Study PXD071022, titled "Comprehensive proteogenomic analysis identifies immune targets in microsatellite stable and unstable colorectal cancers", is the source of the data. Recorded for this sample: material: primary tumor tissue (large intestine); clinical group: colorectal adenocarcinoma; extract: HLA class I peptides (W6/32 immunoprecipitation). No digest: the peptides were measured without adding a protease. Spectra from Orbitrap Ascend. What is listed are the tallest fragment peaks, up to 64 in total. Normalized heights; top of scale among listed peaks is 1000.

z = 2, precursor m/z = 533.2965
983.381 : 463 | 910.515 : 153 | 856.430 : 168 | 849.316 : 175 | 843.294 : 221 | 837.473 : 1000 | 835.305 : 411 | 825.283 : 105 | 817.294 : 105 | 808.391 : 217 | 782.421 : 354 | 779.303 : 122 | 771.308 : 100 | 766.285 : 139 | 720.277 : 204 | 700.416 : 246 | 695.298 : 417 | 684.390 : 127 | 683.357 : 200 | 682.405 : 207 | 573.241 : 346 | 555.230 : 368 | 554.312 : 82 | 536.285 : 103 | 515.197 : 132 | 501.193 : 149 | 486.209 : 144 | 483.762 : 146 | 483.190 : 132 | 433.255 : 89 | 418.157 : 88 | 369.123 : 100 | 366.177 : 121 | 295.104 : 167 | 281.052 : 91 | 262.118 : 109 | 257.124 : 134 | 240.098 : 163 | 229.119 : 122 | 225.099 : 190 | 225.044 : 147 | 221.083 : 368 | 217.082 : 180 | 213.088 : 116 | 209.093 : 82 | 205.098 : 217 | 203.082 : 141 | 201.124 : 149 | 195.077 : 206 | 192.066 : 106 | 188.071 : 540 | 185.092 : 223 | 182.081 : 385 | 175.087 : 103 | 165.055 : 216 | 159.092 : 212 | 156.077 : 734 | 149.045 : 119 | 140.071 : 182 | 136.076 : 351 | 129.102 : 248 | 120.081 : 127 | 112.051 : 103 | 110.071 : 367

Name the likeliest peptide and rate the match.
VEHGLFVKH - very strong, 99%

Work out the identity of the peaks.
110.07 imm H
120.08 imm F
156.08 y1
201.12 a2
229.12 b2
366.18 b3
483.76 y8^2
536.29 b5
683.36 b6
700.42 y6
782.42 b7
837.47 y7
910.52 b8

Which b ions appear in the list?
b2, b3, b5, b6, b7 and b8.